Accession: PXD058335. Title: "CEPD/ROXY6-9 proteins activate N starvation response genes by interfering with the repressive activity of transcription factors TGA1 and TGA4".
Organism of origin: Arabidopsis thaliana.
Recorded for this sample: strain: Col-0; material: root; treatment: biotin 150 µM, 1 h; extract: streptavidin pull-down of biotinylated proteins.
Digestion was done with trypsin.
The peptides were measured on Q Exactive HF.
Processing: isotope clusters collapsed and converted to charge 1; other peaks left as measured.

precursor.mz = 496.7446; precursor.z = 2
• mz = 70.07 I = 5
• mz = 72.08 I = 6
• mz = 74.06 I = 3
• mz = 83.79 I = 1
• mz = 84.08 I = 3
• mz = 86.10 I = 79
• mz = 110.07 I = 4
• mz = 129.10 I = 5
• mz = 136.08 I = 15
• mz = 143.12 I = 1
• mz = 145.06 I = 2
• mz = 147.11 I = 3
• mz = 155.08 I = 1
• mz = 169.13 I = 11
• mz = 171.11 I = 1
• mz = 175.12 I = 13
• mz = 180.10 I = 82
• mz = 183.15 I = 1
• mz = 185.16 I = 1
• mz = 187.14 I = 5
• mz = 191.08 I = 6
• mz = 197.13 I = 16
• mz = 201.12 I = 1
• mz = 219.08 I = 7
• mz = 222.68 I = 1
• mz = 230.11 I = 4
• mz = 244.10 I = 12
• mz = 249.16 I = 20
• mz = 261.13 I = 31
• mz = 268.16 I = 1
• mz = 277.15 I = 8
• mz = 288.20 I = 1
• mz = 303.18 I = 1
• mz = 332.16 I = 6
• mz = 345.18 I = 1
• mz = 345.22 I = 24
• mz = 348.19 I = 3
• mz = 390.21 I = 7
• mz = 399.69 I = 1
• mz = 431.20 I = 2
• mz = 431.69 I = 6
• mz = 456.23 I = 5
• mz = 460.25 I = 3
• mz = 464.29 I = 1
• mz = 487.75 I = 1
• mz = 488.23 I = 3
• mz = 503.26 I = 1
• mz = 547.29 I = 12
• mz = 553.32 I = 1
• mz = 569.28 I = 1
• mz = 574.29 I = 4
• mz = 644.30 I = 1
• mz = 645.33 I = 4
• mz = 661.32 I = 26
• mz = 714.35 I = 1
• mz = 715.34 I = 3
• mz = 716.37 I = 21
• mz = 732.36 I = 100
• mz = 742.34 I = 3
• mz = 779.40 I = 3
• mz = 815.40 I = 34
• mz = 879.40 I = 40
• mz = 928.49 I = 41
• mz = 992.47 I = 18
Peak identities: 86.10 [Imm-L/I]; 143.12 [int. GL-CO]; 171.11 [int. GL]; 175.12 [y1]; 191.08 [int. M[Oxidation]A-CO]; 197.13 [b2-CH4SO]; 219.08 [int. M[Oxidation]A]; 261.13 [b2]; 268.16 [b3-CH4SO]; 288.20 [y2]; 332.16 [b3]; 345.22 [y3]; 431.20 [y8-H2O++]; 431.69 [y8-NH3++]; 460.25 [y4]; 488.23 [parent-NH3++]; 547.29 [y5]; 644.30 [y6-NH3]; 661.32 [y6]; 714.35 [y7-H2O]; 715.34 [y7-NH3]; 732.36 [y7]; 815.40 [y8-CH4SO]; 879.40 [y8]
Assignment: IM[Oxidation]ANSDGLR 99%
PTMs: oxidation on M2
Elemental formula: C39H69N13O15S
Error: -1.0 ppm
Backbone bonds with an ion: 8 of 8
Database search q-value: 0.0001
Measured neutral mass: 991.475 Da